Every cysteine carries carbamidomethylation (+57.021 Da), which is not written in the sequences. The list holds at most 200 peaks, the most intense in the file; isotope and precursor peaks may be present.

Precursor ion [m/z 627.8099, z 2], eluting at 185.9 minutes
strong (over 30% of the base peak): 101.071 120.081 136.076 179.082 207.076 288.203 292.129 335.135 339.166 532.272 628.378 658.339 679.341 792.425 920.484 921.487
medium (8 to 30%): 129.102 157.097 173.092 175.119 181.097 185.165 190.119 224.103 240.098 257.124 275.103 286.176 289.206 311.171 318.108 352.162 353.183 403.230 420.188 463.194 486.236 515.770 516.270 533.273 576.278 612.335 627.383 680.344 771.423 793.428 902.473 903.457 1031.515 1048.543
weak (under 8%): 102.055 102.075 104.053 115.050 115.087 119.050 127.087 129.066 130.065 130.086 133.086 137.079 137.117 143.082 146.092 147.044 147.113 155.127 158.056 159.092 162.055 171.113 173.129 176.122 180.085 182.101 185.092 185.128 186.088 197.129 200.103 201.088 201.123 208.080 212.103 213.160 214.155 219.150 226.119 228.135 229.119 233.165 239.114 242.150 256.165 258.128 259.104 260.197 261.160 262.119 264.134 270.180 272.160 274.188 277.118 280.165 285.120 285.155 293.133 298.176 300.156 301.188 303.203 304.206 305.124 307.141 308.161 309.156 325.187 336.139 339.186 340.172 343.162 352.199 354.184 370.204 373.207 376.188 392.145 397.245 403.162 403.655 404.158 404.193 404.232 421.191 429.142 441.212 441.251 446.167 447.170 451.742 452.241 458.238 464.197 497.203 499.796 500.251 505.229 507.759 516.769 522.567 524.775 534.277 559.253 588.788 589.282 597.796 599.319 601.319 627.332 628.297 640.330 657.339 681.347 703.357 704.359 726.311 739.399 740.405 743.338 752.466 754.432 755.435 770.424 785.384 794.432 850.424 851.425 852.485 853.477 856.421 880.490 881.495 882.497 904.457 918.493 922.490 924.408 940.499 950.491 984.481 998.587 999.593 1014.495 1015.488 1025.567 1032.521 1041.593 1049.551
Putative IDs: {"(carb)-YQQLFEDIR": "firm"}
Modified residues: carbamylation on the N-terminus
Chemical formula: C56H83N15O18
Calculated monoisotopic mass: 1253.6041 Da
Precursor mass error: +1.0 ppm
Explained intensity: 57%
From protein: DNA replication licensing factor MCM4 (MCM4, P33991)
Position in protein: 820-828
Precursor neutral mass: 1253.605 Da
Labelled peaks: 175.119 (y1) | 288.203 (y2) | 403.230 (y3) | 532.272 (y4) | 679.341 (y5) | 792.425 (y6) | 920.484 (y7) | 1048.543 (y8) | 524.775 (y8^2+) | 207.076 (b1) | 335.135 (b2) | 463.194 (b3) | 576.278 (b4) | 902.473 (y7-H2O) | 903.457 (y7-NH3) | 451.742 (y7-H2O^2+) | 1031.515 (y8-NH3) | 515.770 (y8-H2O^2+) | 318.108 (b2-NH3) | 446.167 (b3-NH3) | 559.253 (b4-NH3) | 179.082 (a1) | 307.141 (a2) | 201.123 (int(DI-CO)) | 214.155 (int(QL-CO)) | 229.119 (int(DI)) | 233.165 (int(LF-CO)) | 242.150 (int(QL)) | 257.124 (int(QQ)) | 261.160 (int(LF)) | 277.118 (int(FE)) | 392.145 (int(FED)) | 505.229 (int(LFED)) | 101.071 (Q immonium) | 102.055 (E immonium) | 120.081 (F immonium) | 136.076 (Y immonium) | 102.075 (Q immonium isotope) | 137.079 (Y immonium isotope) | 176.122 (y1 isotope) | 180.085 (a1 isotope) | 208.080 (b1 isotope) | 258.128 (int(QQ) isotope) | 289.206 (y2 isotope) | 336.139 (b2 isotope) | 447.170 (b3-NH3 isotope) | 452.241 (y7-H2O^2+ isotope) | 464.197 (b3 isotope) | 516.270 (y8-H2O^2+ isotope) | 516.769 (y8-H2O^2+ 2nd isotope) | 533.273 (y4 isotope) | 534.277 (y4 2nd isotope) | 680.344 (y5 isotope) | 681.347 (y5 2nd isotope) | 793.428 (y6 isotope) | 794.432 (y6 2nd isotope) | 904.457 (y7-NH3 isotope) | 921.487 (y7 isotope) | 922.490 (y7 2nd isotope) | 1032.521 (y8-NH3 isotope) | 1049.551 (y8 isotope)

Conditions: The sample was obtained from Homo sapiens. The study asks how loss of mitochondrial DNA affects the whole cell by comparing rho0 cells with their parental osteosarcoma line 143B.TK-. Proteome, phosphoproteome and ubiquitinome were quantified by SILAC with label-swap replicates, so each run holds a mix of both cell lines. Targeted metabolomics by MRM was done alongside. Sample details: material: cells; strain: 143B.TK- and its rho0 derivative (mixed); method: SILAC labelling, Q Exactive; silac mix: rho0 cells versus parental 143B.TK- cells. Peptides were generated by digestion with trypsin. Ion dissociation was performed by HCD.